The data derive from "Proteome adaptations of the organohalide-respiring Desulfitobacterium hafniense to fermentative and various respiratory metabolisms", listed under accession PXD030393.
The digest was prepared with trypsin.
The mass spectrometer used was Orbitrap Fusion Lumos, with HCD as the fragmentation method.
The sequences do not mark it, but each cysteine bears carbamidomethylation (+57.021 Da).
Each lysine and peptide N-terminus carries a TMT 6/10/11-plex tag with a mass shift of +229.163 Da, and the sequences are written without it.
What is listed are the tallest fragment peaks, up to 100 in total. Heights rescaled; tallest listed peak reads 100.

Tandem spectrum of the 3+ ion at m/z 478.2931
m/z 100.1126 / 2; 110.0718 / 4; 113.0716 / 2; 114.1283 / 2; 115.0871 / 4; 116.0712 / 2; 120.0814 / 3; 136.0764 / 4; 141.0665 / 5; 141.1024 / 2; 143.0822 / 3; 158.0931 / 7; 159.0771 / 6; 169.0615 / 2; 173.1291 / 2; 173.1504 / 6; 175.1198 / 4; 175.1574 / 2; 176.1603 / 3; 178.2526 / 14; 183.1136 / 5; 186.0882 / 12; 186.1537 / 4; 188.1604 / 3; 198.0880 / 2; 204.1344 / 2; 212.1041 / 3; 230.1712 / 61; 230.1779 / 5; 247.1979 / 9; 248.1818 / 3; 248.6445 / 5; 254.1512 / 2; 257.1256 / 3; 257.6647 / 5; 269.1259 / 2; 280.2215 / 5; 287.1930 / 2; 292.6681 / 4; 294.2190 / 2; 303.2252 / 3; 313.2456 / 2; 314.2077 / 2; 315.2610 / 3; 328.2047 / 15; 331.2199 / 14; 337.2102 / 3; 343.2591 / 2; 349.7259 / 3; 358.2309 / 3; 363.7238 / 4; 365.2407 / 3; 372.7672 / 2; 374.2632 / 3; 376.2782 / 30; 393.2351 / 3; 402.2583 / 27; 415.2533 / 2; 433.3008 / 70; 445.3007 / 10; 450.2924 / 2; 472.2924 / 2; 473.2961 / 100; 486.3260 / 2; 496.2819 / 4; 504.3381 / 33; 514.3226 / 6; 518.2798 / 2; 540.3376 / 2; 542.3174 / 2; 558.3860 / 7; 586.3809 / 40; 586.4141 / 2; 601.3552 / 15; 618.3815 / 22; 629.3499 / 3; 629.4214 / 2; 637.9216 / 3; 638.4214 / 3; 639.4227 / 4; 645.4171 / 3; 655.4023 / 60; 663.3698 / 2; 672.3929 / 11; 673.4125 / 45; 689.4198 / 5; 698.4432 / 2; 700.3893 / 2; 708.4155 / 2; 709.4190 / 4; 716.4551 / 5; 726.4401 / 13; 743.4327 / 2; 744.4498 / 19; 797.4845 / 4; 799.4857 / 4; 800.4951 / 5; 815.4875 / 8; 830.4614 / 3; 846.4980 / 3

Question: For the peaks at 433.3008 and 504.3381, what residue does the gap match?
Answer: It works out to 71.0373, which fits alanine (A) (residue mass 71.0371).

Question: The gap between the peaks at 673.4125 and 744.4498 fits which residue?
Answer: That is a gap of 71.0373, so it matches alanine (A) (residue mass 71.0371).

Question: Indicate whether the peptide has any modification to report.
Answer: No, none.

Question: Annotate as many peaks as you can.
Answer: [(115.0871, "int AA-CO"), (141.0665, "int SA-H2O"), (143.0822, "int AA"), (158.0931, "int AN-CO"), (159.0771, "int SA"), (186.0882, "int AN"), (230.1712, "intact tag"), (257.1256, "int AAN"), (303.2252, "a1"), (331.2199, "b1"), (374.2632, "a2"), (376.2782, "y1"), (402.2583, "b2"), (433.3008, "y2"), (445.3007, "a3"), (472.2924, "precursor-H2O+++"), (473.2961, "b3"), (486.3260, "y3-H2O"), (504.3381, "y3"), (558.3860, "a4"), (586.3809, "b4"), (601.3552, "y4-NH3"), (618.3815, "y4"), (645.4171, "a5"), (655.4023, "b5-H2O"), (672.3929, "y5-NH3"), (673.4125, "b5"), (689.4198, "y5"), (716.4551, "a6"), (726.4401, "b6-H2O"), (743.4327, "y6-NH3"), (744.4498, "b6"), (797.4845, "b7-H2O"), (815.4875, "b7"), (830.4614, "y7-NH3")]

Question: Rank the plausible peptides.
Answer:
- TAAISAANAGK (0.99)

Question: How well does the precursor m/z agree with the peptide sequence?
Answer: Theoretical m/z 478.2890; mass error +8.6 ppm.

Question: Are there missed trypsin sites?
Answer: No missed cleavages.

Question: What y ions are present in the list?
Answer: y1, y2, y3, y4 and y5.